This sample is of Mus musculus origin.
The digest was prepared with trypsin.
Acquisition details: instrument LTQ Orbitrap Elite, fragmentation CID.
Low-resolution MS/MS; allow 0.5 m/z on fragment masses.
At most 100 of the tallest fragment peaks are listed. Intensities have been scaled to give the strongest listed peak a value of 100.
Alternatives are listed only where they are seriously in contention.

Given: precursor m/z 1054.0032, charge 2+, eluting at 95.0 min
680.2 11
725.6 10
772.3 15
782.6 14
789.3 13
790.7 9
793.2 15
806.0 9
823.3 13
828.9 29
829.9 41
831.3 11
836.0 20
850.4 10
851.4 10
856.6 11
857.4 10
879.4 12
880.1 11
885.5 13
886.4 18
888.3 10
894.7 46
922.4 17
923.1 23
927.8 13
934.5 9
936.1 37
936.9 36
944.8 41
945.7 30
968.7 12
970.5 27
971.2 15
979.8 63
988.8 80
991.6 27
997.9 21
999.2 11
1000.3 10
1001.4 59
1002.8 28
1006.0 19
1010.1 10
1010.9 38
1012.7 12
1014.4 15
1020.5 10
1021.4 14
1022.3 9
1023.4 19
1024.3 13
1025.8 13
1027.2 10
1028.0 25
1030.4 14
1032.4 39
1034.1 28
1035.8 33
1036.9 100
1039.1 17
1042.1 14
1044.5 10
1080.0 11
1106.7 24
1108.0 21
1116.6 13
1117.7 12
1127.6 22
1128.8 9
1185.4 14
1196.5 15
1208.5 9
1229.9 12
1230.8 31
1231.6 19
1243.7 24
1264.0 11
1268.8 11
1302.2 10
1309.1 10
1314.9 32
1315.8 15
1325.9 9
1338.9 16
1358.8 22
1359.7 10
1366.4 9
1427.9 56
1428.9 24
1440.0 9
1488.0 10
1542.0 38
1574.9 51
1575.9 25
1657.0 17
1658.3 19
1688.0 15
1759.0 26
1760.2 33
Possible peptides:
* (+57.02)-YKAISEELDHALNDMTSI: 0.55
* YK(+57.02)AISEELDHALNDMTSI: 0.15
Precursor neutral mass: 2105.992 Da
Interpreted peaks (best match): 680.2 y12^2 or y6; 880.1 y16^2; 894.7 b15^2; 988.8 b17^2; 991.6 b8; 1001.4 y9; 1106.7 b9; 1116.6 y10; 1229.9 y11; 1243.7 b10; 1314.9 b11; 1315.8 b11 13C; 1358.8 y12; 1359.7 y12 13C; 1427.9 b12; 1428.9 b12 13C; 1488.0 y13; 1542.0 b13; 1574.9 y14; 1575.9 y14 13C; 1657.0 b14; 1688.0 y15; 1759.0 y16; 1760.2 y16 13C